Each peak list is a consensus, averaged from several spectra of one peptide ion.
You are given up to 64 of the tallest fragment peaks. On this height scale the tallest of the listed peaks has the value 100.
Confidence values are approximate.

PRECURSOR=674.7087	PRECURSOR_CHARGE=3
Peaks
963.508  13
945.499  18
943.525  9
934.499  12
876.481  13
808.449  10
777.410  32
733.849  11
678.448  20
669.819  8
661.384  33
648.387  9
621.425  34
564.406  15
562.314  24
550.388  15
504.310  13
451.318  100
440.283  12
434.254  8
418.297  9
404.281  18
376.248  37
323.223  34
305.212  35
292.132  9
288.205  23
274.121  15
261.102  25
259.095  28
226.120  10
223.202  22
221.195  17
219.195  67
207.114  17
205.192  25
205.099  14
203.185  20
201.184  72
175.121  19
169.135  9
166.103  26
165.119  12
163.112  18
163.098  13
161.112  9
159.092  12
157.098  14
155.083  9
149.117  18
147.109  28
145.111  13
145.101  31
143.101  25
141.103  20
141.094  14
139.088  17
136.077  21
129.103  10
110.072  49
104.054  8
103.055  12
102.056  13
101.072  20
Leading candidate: [iTRAQ8plex]-AQGTDVSFGSFGLK[iTRAQ8plex]
Probability: 99%
Chemical formula: C77[13C]14H144N22[15N]2O27
Monoisotopic mass: 2021.1043 Da
Backbone bonds with an ion: 8 of 13
Fragment matches: immonium Q (101.072); internal SFG-H2O (274.121); internal SFG (292.132); cleaved tag (305.212); b(1)+ (376.248); y(1)+ (451.318); b(2)+ (504.310); y(2)+ (564.406); y(3)+ (621.425); b(5)+ (777.410); b(6)+ (876.481); b(7)-H2O+ (945.499); b(7)+ (963.508)

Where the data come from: Source species: Escherichia coli. Note that fragmentation was by HCD.